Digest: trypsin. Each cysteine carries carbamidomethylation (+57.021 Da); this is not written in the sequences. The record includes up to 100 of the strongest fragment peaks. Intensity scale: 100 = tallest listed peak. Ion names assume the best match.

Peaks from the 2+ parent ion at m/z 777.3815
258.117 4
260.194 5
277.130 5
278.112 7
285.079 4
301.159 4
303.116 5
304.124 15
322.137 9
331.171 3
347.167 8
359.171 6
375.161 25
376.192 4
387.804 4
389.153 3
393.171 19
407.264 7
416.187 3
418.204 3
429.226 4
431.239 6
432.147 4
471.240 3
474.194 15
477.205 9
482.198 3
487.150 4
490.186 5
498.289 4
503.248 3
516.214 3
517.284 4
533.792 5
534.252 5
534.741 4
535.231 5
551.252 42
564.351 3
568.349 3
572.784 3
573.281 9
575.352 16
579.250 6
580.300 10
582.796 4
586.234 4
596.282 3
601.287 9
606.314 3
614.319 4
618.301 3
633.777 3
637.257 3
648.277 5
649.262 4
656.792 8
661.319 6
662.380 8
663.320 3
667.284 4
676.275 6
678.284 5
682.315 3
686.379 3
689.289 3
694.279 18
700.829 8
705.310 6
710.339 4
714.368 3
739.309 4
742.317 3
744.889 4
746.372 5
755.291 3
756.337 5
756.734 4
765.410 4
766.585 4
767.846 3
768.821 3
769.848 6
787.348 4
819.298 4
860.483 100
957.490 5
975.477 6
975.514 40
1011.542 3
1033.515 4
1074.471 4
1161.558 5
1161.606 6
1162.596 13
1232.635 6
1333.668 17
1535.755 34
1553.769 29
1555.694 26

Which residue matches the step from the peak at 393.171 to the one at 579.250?
The separation is 186.079, consistent with tryptophan (W) at residue mass 186.079.

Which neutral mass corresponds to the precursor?
Neutral mass: 1552.748 Da; formula: (m/z − 1.00728) × 2.

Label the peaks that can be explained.
260.194 is y2 +IK, 407.264 is y3 +F, 575.352 is y5 +PA, 662.380 is y6 +S, 860.483 is y8 +PT, 975.514 is y9 +D, 1161.606 is y10 +W, 1232.635 is y11 +A, 1333.668 is y12 +T, 322.137 is b3 +GYT, 393.171 is b4 +A, 579.250 is b5 +W, 694.279 is b6 +D, 957.490 is y9-H2O, 572.784 is y10-NH3 2+, 304.124 is b3-H2O, 375.161 is b4-H2O, 676.275 is b6-H2O, 359.171 is int. TAW, 474.194 is int. TAWD

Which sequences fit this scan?
GYTAWDPTSPAFIK
Conf.: almost certain, 99%

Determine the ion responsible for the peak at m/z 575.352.
Identity of m/z 575.352: y5 - the last 5 residues (PAFIK), charge 1+.

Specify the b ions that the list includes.
b3, b4, b5 and b6.

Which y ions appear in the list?
y2, y3, y5, y6, y8, y9, y10, y11 and y12.

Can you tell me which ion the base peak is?
m/z 860.483, ion y8, the last 8 residues (PTSPAFIK), charge 1+.